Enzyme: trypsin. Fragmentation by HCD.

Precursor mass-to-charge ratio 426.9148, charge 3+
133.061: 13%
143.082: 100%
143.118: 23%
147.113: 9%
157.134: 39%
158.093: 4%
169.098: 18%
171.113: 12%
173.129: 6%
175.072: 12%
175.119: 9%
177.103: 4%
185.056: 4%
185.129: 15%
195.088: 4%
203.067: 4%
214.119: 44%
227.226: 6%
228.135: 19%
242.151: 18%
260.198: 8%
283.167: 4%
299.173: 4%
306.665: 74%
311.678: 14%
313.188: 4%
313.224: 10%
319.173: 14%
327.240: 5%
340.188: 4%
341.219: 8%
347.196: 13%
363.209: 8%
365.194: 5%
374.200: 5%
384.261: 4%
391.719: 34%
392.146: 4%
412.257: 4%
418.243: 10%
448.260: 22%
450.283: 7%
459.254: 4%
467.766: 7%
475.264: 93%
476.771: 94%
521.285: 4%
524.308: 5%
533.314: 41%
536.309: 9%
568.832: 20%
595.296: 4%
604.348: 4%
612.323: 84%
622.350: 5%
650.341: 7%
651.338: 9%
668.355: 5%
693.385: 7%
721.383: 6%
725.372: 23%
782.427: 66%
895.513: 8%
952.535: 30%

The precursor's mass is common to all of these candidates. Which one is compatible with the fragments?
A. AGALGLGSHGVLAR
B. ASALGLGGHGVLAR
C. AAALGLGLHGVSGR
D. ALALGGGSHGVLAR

C - AAALGLGLHGVSGR.

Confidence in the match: 0.99
Peaks accounted for: 143.082 is b2, 476.771 is y10^2, 475.264 is y5, 612.323 is y6, 306.665 is y6^2, 782.427 is y8, 214.119 is b3, 533.314 is y11^2, 157.134 is internal-AL-CO, 391.719 is y8^2, 952.535 is y10, 143.118 is internal-LG-CO, 448.260 is y9^2, 568.832 is y12^2, 228.135 is internal-GLG, 242.151 is internal-ALG, 185.129 is internal-AL, 319.173 is y3, 171.113 is internal-LG, 418.243 is y4, 175.119 is y1, 363.209 is y7^2, 341.219 is internal-LGLG, 895.513 is y9, 467.766 is y10-H2O^2, 524.308 is b12^2, 365.194 is internal-GLHG, 195.088 is internal-HG, 595.296 is y6-NH3, 158.093 is y1-NH3, 604.348 is y13^2, 313.188 is internal-AALG